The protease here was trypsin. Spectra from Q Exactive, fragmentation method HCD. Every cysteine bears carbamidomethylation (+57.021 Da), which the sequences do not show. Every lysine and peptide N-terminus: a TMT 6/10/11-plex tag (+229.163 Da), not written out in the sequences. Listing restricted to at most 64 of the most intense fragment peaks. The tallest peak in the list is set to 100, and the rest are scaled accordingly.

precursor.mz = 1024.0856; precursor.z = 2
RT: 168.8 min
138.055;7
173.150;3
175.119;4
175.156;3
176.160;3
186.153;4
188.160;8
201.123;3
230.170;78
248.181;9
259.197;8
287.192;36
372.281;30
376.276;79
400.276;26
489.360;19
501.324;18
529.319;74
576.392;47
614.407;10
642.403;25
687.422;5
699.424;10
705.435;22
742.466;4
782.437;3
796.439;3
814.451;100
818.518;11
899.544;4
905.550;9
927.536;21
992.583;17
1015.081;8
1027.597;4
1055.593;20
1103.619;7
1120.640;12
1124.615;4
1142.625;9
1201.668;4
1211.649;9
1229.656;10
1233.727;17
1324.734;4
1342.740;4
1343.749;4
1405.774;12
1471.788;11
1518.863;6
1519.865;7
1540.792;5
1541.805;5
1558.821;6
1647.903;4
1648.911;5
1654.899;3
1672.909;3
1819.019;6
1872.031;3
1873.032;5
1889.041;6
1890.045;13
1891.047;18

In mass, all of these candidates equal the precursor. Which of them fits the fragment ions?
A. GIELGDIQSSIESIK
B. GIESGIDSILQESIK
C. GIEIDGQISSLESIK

Selected: A, GIELGDIQSSIESIK.

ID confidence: 0.99
What each peak is:
int. SI	201.123
intact tag	230.170
a1+	259.197
b1+	287.192
a2+	372.281
y1+	376.276
b2+	400.276
y2+	489.360
a3+	501.324
b3+	529.319
y3+	576.392
a4+	614.407
b4+	642.403
y4-H2O+	687.422
b5+	699.424
y4+	705.435
b6-H2O+	796.439
b6+	814.451
y5+	818.518
a7+	899.544
y6+	905.550
b7+	927.536
y7+	992.583
precursor-H2O++	1015.081
a8+	1027.597
b8+	1055.593
y8-NH3+	1103.619
y8+	1120.640
b9-H2O+	1124.615
b9+	1142.625
a10+	1201.668
b10-H2O+	1211.649
b10+	1229.656
y9+	1233.727
b11-H2O+	1324.734
b11+	1342.740
b11+ isotope	1343.749
y11+	1405.774
b12+	1471.788
y12+	1518.863
y12+ isotope	1519.865
b13+	1558.821
y13+	1647.903
y13+ isotope	1648.911